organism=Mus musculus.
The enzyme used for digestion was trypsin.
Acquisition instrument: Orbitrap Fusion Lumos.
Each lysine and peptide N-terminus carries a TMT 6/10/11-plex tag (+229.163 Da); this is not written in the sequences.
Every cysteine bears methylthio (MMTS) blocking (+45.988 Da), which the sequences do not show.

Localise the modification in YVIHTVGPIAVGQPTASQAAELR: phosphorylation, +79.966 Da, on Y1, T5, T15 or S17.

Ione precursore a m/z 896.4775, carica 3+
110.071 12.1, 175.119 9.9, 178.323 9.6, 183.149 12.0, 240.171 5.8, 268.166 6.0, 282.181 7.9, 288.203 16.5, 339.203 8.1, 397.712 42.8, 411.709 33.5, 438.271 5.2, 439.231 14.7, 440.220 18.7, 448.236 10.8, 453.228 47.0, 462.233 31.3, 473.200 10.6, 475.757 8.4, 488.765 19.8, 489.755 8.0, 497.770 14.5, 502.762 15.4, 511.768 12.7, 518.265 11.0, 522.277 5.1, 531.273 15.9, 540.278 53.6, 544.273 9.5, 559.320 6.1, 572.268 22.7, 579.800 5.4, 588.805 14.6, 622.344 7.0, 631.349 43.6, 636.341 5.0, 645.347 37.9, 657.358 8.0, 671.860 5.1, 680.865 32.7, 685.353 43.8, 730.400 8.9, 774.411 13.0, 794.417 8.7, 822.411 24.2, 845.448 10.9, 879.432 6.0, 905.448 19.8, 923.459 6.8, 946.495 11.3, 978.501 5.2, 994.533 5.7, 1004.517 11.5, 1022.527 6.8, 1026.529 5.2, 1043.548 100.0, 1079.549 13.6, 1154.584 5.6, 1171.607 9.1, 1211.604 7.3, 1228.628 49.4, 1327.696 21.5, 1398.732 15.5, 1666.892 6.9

A modification at Y1 accounts for b4²⁺ at 411.709, b3 at 685.353 and b4 at 822.411, whereas one at T5 does not. Fits Y1, not T15: b7²⁺ at 540.278, y10 at 1043.548 and y12 at 1228.628. It is Y1, and not S17, that fits b7²⁺ at 540.278, y10 at 1043.548 and y12 at 1228.628. Y(ph)VIHTVGPIAVGQPTASQAAELR, modified at Y1.

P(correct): 99%
Matched peaks:
ion	m/z
immonium H	110.071
y1	175.119
int. GPI	268.166
int. PIA	282.181
y2	288.203
int. GPIA	339.203
b4²⁺	411.709
int. PIAVG	438.271
b5-H2O²⁺	453.228
b5²⁺	462.233
b1	473.200
b6-H2O²⁺	502.762
b6²⁺	511.768
y10²⁺	522.277
b7-H2O²⁺	531.273
b7²⁺	540.278
a2	544.273
y5	559.320
b2	572.268
b8-H2O²⁺	579.800
b8²⁺	588.805
b9-H2O²⁺	636.341
b9²⁺	645.347
a3	657.358
b10-H2O²⁺	671.860
b10²⁺	680.865
b3	685.353
b11²⁺	730.400
y7	774.411
a4	794.417
b4	822.411
y8	845.448
b5-H2O	905.448
b5	923.459
y9	946.495
a6	994.533
b6-H2O	1004.517
b6	1022.527
y10-NH3	1026.529
y10	1043.548
b7	1079.549
y11-NH3	1154.584
y11	1171.607
y12-NH3	1211.604
y12	1228.628
y13	1327.696
y14	1398.732